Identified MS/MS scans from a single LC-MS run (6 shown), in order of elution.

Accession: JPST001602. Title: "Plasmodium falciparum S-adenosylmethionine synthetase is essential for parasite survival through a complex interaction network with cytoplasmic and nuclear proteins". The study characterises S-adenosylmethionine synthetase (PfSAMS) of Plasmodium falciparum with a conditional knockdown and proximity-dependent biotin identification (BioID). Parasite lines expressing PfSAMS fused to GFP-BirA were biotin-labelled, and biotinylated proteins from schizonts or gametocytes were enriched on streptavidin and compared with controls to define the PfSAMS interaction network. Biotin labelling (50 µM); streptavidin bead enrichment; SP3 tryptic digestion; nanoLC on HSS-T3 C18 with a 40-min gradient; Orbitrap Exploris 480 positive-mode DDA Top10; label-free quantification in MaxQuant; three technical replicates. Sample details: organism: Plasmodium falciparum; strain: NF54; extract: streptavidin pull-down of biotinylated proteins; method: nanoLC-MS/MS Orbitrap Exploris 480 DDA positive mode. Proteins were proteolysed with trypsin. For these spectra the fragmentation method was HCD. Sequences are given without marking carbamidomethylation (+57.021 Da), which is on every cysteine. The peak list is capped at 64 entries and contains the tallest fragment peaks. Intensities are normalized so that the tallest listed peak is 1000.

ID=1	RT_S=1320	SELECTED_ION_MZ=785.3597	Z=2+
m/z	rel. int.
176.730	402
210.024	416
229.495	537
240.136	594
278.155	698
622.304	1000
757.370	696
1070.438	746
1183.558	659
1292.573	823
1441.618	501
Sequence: KEELGNDYVEDMK (90%)
Peak labels: b(2)-H2O = 240.136 | y(2) = 278.155 | y(9) = 1070.438 | b(11) = 1292.573 | y(12) = 1441.618

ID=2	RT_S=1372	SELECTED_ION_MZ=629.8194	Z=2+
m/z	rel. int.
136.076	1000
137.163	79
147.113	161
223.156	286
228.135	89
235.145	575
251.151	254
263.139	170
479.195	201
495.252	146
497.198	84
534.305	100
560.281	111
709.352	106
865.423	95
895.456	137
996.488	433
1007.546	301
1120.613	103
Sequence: YVTSVDVNYAK (99%)
Peak labels: immonium Y = 136.076 | y(1) = 147.113 | a(2) = 235.145 | b(2) = 263.139 | y(4) = 495.252 | y(6) = 709.352 | y(8) = 895.456 | y(9) = 996.488

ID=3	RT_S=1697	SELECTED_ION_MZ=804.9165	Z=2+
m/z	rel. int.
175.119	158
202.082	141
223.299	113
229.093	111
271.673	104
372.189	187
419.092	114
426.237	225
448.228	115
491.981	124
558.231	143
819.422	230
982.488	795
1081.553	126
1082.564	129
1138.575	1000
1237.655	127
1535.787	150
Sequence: LGSNVGVYTTEALER (90%)
Peak labels: y(1) = 175.119 | internal SN = 202.082 | b(4) = 372.189 | y(7) = 819.422 | y(8) = 982.488 | y(9) = 1081.553 | y(9) M+1 = 1082.564 | y(10) = 1138.575 | y(11) = 1237.655

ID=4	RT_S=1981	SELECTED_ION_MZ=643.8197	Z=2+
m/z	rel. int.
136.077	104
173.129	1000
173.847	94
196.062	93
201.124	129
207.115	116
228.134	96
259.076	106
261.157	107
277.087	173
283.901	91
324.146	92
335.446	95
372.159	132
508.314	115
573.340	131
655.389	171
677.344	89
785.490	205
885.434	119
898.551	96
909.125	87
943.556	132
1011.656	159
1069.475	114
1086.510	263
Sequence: SINSDDFTIFK (90%)
Peak labels: a(2) = 173.129 | b(2) = 201.124 | internal IN = 228.134 | y(4) = 508.314 | y(5) = 655.389 | y(7) = 885.434 | y(9)-NH3 = 1069.475 | y(9) = 1086.510

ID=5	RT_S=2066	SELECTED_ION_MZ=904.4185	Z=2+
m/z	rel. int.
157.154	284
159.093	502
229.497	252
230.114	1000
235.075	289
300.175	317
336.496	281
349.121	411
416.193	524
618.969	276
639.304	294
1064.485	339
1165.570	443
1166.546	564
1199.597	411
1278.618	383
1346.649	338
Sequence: SM[+15.9949]NIM[+15.9949]NSFLVDTFEK (90%)
Peak labels: b(2) = 235.075 | b(3) = 349.121 | y(5) = 639.304 | y(10) = 1199.597 | y(11) = 1346.649

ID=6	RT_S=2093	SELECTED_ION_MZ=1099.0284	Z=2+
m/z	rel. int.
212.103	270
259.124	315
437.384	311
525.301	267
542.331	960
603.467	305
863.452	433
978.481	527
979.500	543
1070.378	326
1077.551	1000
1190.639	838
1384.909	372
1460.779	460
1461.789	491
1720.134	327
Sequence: ESNENYGNVLVDFSSPNIAK (90%)
Peak labels: internal PN = 212.103 | y(5)-NH3 = 525.301 | y(5) = 542.331 | y(8) = 863.452 | y(9) = 978.481 | y(10) = 1077.551 | y(11) = 1190.639 | y(14) = 1460.779 | y(14) M+1 = 1461.789